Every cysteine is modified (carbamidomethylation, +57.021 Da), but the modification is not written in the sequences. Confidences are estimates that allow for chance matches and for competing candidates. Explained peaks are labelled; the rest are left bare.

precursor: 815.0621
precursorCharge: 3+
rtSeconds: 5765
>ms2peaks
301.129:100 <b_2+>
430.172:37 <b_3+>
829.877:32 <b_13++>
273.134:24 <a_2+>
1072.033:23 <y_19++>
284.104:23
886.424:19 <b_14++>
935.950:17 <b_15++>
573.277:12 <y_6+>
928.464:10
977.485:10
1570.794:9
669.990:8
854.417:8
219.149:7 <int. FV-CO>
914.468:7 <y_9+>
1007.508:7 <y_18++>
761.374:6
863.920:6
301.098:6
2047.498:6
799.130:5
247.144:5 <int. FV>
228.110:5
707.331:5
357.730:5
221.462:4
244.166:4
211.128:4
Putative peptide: YHEVELCDRDVIEIVHFVGGG
Reliability: 0.90
Precursor mass error: +0.3 ppm
Matched intensity: 70%
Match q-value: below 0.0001
From protein: Sulfur carrier protein ThiS (thiS, O31617)
Protein's organism: Bacillus subtilis
Neutral mass: 2442.164 Da
Order not shown by the fragments: Y1-H2, V4-I12, H16-G21

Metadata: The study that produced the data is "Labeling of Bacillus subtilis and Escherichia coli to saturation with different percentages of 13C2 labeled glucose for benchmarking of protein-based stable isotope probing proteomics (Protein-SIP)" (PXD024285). The study covers Escherichia coli and Bacillus subtilis subsp. subtilis 6051-HGW. Conditions of this sample: strain: ATCC 6051; material: cells; medium: Bacillus minimal medium with glucose; treatment: glucose-2-13C labeling; dose: 0% 13C2 glucose (natural abundance). Digestion was done with trypsin. Peptides were fragmented with HCD and the spectra were recorded on Q Exactive Plus.